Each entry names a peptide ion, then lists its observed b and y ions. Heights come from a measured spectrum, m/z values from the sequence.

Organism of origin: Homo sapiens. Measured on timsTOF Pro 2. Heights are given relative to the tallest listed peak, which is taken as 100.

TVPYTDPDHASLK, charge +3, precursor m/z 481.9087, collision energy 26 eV
384.206 | 100.0 y7^2
555.325 | 77.8 y5
573.775 | 44.4 y10^2
767.405 | 85.2 y7
983.479 | 92.6 y9
1146.543 | 96.3 y10

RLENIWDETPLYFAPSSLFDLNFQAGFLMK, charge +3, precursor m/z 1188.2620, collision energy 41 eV
278.153 | 29.4 y2
391.237 | 97.7 y3
538.306 | 31.8 y4
579.283 | 64.7 b9^2
595.327 | 78.8 y5
666.364 | 55.3 y6
684.351 | 11.8 b11^2
715.860 | 30.6 y12^2
765.883 | 45.9 b12^2
794.423 | 14.1 y7
812.441 | 11.8 b6
839.417 | 74.1 b13^2
874.936 | 54.1 b14^2
907.961 | 63.5 y16^2
923.462 | 32.9 b15^2
927.468 | 29.4 b7
941.491 | 70.6 y8
943.479 | 50.6 y17^2
1010.494 | 42.4 b17^2
1017.014 | 45.9 y18^2
1055.534 | 41.2 y9
1056.511 | 11.8 b8
1067.036 | 57.7 b18^2
1098.545 | 40.0 y19^2
1140.570 | 57.7 b19^2
1157.559 | 72.9 b9
1168.618 | 12.9 y10
1198.084 | 34.1 b20^2
1203.614 | 56.5 y21^2
1254.611 | 100.0 b10
1254.626 | 58.8 b21^2
1283.645 | 24.7 y11
1311.647 | 25.9 b22^2
1318.659 | 45.9 y23^2
1367.695 | 48.2 b11
1376.172 | 42.4 y24^2
1385.182 | 48.2 b23^2
1430.714 | 43.5 y12
1449.211 | 62.4 b24^2
1469.212 | 11.8 y25^2
1484.729 | 12.9 b25^2
1513.240 | 14.1 b26^2
1530.759 | 36.5 b12
1543.798 | 48.2 y13
1586.774 | 41.2 b27^2
1630.830 | 48.2 y14

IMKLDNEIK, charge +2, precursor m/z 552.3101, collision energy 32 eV
245.132 | 18.3 b2
260.197 | 18.3 y2
373.227 | 26.1 b3
389.239 | 8.6 y3
486.311 | 8.9 b4
503.282 | 16.0 y4
601.338 | 9.3 b5
618.309 | 38.1 y5
715.381 | 9.3 b6
731.393 | 100.0 y6
844.423 | 8.9 b7
859.488 | 15.2 y7
957.507 | 3.9 b8
990.529 | 23.4 y8

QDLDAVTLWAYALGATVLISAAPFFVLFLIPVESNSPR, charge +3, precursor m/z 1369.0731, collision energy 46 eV
689.321 | 21.7 y6
885.442 | 21.7 y8
998.527 | 100.0 y9
1042.520 | 26.1 b9
1371.763 | 26.1 y12

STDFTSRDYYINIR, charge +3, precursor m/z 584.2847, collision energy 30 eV
304.114 | 29.0 b3
402.246 | 24.0 y3
515.330 | 47.0 y4
556.796 | 28.0 y8^2
600.312 | 96.0 y9^2
650.836 | 42.0 y10^2
678.393 | 12.0 y5
724.370 | 83.0 y11^2
781.884 | 100.0 y12^2
841.457 | 25.0 y6
956.484 | 70.0 y7
1236.517 | 13.0 b10